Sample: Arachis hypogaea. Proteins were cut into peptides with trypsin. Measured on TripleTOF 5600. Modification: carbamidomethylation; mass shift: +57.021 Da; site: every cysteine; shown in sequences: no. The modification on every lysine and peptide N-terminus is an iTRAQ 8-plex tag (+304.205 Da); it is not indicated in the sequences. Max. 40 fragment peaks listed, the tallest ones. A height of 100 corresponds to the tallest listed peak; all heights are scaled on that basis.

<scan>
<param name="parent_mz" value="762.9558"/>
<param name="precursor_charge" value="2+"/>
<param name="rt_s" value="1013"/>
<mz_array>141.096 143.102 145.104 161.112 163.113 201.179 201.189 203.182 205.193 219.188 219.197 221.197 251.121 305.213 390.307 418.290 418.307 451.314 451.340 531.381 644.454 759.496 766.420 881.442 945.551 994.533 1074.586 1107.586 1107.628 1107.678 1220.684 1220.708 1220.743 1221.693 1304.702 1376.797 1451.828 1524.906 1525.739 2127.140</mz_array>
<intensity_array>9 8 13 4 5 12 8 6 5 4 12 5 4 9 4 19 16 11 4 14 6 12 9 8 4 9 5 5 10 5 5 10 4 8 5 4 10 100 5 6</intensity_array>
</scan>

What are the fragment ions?
prec 1524.906
b1 418.290
b2 531.381
b4 759.496
y1 451.314
y7 1107.628
y4 766.420
tag ion 305.213
y6 994.533
y5 881.442
b3 644.454
b7 1074.586
a1 390.307
b6 945.551

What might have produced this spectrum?
1. ILIDGEEK, probability 99%